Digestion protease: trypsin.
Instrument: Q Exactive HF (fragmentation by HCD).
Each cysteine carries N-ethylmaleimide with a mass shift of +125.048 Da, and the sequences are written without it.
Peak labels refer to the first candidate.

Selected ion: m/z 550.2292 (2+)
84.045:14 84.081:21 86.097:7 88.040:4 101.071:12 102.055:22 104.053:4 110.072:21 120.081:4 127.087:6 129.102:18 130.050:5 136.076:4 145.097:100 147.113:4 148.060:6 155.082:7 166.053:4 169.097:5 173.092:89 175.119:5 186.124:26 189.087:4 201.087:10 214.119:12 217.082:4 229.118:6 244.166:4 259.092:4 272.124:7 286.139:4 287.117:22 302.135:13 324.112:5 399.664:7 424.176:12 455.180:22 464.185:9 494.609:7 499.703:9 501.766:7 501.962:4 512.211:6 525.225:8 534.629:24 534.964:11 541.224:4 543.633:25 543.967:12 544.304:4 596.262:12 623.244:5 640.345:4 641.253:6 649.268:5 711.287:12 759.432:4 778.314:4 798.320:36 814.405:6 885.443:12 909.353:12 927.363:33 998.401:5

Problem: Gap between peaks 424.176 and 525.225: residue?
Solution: Spacing 101.049 -> threonine (T), residue mass 101.048.

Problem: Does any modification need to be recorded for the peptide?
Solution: None.

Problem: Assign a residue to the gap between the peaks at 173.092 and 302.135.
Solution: Measured gap 129.043 versus residue mass 129.043: a match to glutamate (E).

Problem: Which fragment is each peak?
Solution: {"imm E-H2O": 84.045, "imm D": 88.040, "imm E": 102.055, "imm M": 104.053, "imm H": 110.072, "a2": 145.097, "b2-H2O": 155.082, "b2": 173.092, "internal ES-CO": 189.087, "internal AE": 201.087, "internal ES": 217.082, "y2": 287.117, "b3": 302.135, "y7(2+)": 399.664, "y3": 424.176, "y8-H2O(2+)": 455.180, "y8(2+)": 464.185, "y9(2+)": 499.703, "y4": 525.225, "precursor-H2O(2+)": 541.224, "y5": 596.262, "y6": 711.287, "y7": 798.320, "y8-H2O": 909.353, "y8": 927.363, "y9": 998.401}

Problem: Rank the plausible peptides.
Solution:
  TAESDATHHM	very strong

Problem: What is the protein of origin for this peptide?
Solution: Endoplasmic reticulum transmembrane protein (4D656, G5EBI0), residues 83 to 92.

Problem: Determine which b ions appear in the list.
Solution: b2 and b3.

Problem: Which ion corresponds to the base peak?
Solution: The ion observed at m/z 145.097 is a2. It represents the first 2 residues (TA), charge 1+, minus CO.